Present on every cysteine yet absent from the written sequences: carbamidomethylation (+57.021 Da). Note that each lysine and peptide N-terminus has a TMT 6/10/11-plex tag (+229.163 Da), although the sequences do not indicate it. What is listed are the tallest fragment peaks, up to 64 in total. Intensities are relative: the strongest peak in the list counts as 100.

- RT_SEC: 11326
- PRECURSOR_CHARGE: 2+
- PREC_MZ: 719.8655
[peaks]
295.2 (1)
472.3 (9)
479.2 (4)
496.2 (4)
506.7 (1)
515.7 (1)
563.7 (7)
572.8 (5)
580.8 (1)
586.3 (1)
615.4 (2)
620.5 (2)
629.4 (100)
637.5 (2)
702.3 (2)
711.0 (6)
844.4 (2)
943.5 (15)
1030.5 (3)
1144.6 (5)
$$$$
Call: DLQEEVSNLY (confidence 99%)
Formula: C60[13C]4H100N13[15N]O23; Precursor error: -1.8 ppm; Explained intensity: 28%; Residues the ladder does not order: D1-E5, L9-Y10
Matched peaks:
295.2 y2
496.2 y4
844.4 b5
943.5 b6
472.3 b6(2+)
1030.5 b7
1144.6 b8
479.2 y4-NH3
711.0 precursor-H2O(2+)

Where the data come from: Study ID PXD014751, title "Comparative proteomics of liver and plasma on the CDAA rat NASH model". The specimen is from Rattus norvegicus. Experimental condition: strain: Han Wistar (RjHan:WI); time: 12 weeks on diet; diet: CDAA and CSAA animals mixed in one TMT plex. Digestion protease: trypsin. Spectra were acquired by CID fragmentation; the instrument was Orbitrap Fusion Lumos. Fragments were measured at unit resolution, so match them within 0.5 m/z.